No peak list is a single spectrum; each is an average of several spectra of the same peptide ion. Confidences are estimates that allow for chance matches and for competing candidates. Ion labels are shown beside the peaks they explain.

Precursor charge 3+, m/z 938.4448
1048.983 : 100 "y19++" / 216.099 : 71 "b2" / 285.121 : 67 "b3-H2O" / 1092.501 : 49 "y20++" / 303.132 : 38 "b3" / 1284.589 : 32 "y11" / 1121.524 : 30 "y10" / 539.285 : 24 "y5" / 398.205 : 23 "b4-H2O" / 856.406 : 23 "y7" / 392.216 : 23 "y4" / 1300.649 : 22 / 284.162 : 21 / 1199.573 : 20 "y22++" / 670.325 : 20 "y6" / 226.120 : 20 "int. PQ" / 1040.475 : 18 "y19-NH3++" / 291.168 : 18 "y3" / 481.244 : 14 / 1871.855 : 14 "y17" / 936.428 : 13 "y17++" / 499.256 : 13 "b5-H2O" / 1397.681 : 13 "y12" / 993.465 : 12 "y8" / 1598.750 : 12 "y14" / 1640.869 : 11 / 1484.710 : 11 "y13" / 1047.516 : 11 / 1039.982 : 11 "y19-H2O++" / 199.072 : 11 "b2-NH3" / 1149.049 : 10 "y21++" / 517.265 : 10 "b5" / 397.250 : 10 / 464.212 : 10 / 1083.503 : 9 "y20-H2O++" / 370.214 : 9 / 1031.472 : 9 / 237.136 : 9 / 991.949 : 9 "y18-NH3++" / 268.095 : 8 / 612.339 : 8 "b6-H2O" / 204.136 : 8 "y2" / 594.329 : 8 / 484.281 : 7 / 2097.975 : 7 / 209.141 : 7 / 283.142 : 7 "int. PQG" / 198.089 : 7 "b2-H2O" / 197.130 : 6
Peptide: SQSITLSPQGSENSLYAGHWMFTSGK, confident, 99%
Modifications: none; Elemental formula: C123H185N33O41S; Protein match: HTH-type transcriptional regulator UlaR (ulaR, P0A9W0); Order taken from the database: S1-Q2, P8-Q9, G10-E12, A17-G18, G25-K26

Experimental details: The sample material stems from Escherichia coli. Fragmented using HCD.